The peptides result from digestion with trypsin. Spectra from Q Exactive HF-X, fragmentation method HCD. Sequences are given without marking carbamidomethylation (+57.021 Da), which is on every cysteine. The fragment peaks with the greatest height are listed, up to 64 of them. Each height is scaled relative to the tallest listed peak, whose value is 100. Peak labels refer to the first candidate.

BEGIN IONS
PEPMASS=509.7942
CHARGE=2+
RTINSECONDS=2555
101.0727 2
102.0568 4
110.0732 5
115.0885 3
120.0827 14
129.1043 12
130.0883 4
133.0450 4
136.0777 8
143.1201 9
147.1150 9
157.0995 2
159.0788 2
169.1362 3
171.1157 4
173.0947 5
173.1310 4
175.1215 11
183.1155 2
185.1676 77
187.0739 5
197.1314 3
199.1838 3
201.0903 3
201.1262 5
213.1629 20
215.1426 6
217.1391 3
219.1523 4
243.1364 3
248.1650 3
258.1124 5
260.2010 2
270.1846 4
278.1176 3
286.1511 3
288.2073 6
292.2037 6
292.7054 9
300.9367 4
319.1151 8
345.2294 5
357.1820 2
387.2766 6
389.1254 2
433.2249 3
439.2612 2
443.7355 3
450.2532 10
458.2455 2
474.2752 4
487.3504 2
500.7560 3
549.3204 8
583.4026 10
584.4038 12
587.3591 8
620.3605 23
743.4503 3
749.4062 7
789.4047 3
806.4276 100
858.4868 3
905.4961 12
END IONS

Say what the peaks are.
101.0727,imm Q
102.0568,imm E
120.0827,imm F
129.1043,internal-VG-CO
143.1201,internal-AV-CO
157.0995,internal-VG
159.0788,internal-GE-CO
171.1157,internal-AV
173.0947,internal-EA-CO
175.1215,y1+
185.1676,a2+
187.0739,internal-GE
201.0903,internal-EA
213.1629,b2+
258.1124,internal-GEA
270.1846,b3+
357.1820,internal-VGEA
433.2249,y3-NH3+
450.2532,y3+
549.3204,y4+
620.3605,y5+
749.4062,y6+
789.4047,y7-NH3+
806.4276,y7+
905.4961,y8+

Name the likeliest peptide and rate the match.
LVGEAVFQR
Probability: 0.99

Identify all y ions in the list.
y1, y3, y4, y5, y6, y7 and y8.

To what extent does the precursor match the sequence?
Calc. m/z 509.7876, error +12.9 ppm.